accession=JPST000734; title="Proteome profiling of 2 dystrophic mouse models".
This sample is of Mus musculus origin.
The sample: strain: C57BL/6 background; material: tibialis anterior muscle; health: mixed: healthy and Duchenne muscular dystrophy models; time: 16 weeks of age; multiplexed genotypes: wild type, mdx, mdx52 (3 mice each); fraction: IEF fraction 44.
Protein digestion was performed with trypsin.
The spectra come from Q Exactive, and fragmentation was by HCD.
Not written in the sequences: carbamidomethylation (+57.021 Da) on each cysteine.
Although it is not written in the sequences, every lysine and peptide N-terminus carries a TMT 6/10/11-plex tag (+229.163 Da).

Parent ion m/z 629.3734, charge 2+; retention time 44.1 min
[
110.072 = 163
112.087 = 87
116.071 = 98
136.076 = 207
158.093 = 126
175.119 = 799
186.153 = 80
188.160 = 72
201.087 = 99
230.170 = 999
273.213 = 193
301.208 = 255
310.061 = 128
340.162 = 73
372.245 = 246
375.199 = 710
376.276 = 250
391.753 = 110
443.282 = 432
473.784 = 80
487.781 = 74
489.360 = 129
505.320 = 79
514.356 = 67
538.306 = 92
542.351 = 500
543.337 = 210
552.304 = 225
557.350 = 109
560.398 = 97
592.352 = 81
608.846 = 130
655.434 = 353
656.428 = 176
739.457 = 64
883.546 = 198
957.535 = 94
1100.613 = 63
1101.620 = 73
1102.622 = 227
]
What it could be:
1. AAAVLLDAER | secure
Modifications: only the fixed ones
Chemical formula: C52[13C]4H97N14[15N]O17
Monoisotopic mass: 1256.7291 Da
Precursor error: +2.5 ppm
Intensity explained: 63%
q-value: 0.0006
Stretches of unproven order: L6-D7, A8-E9
Labelled peaks: cleaved tag (230.170), y1 (175.119), y3 (375.199), b4 (542.351), b3 (443.282), b5 (655.434), b1 (301.208), b2 (372.245), b7 (883.546), a1 (273.213), y1-NH3 (158.093), internal AE (201.087), y9 (957.535), R-NH3 immonium (112.087), a4 (514.356)